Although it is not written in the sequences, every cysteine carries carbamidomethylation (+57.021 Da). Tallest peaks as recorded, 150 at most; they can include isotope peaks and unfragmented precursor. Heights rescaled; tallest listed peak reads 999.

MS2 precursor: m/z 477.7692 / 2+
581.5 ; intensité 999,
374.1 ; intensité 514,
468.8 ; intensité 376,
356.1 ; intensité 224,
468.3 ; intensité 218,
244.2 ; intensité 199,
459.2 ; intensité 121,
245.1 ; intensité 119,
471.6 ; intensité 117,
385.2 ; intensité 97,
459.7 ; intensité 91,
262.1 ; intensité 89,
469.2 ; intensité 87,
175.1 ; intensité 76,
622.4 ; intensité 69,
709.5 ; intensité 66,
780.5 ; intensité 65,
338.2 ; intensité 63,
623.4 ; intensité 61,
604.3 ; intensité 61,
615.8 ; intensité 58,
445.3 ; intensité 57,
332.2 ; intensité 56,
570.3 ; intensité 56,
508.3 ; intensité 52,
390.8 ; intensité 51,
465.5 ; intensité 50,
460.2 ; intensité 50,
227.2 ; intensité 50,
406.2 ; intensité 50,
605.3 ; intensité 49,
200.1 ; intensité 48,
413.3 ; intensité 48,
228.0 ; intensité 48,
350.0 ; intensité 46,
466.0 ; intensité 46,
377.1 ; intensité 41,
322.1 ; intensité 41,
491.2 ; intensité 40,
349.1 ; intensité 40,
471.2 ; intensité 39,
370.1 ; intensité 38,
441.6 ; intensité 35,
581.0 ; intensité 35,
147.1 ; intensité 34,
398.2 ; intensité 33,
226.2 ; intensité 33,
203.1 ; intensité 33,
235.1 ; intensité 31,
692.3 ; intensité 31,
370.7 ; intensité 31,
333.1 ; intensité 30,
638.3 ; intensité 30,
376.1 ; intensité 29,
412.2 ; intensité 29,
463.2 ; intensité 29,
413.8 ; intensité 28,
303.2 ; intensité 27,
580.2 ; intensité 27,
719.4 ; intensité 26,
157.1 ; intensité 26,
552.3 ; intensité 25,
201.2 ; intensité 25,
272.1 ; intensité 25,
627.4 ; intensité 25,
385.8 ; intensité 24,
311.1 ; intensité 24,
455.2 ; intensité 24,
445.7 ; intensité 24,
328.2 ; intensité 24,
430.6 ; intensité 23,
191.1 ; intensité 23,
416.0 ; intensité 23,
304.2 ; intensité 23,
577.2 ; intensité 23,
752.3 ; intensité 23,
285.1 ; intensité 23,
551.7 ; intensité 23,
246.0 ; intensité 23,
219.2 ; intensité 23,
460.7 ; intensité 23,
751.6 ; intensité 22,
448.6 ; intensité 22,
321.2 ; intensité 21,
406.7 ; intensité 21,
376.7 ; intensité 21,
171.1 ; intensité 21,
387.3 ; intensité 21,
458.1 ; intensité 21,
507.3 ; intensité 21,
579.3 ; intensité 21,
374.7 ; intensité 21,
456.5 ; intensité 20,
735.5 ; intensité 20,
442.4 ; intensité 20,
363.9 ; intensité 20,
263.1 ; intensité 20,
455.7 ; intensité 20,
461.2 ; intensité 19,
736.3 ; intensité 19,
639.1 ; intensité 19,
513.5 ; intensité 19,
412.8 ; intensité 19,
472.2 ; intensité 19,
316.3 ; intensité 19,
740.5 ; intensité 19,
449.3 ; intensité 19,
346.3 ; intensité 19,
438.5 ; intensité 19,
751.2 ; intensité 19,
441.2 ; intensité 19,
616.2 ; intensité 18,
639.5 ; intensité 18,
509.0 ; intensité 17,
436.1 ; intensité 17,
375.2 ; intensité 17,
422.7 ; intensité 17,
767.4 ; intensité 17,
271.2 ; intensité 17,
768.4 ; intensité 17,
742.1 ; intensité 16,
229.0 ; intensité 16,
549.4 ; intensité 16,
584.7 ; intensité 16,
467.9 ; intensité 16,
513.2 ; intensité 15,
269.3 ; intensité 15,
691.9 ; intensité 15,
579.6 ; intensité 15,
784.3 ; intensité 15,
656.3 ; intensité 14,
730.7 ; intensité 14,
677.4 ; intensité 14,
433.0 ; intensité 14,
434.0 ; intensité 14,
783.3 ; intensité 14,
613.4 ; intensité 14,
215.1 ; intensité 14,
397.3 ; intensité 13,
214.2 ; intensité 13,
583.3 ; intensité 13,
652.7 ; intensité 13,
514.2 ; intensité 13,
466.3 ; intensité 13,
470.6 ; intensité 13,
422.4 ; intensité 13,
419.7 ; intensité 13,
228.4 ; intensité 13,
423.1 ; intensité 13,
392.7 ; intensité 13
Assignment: SSAGAPVPLR
Assignment confidence: 0.99
Elemental formula: C41H71N13O13
Theoretical neutral mass: 953.5294 Da
Protein match: Uncharacterized protein (AB1Y20_003682, A0AB34J5F7)
Protein positions: 68-77
Species: Prymnesium parvum
Neutral mass: 953.524 Da
Order taken from the database: S1-A3, P8-R10
Peak annotations: 303.2: b4; 356.1: b5-H2O; 374.1: b5; 385.2: y3; 468.8: p-H2O^2+; 471.2: b6; 552.3: b7-H2O; 570.3: b7; 581.5: y5; 709.5: y7

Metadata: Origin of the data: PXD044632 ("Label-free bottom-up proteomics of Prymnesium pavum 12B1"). The origin of the sample is Prymnesium parvum. Experimental condition: strain: 12B1; material: lyophilized cell pellet; extract: tryptic peptides (urea/SDS lysate). The proteins were cleaved with trypsin. Which instrument and fragmentation? Orbitrap Fusion and CID. Low-resolution MS/MS; allow 0.5 m/z on fragment masses.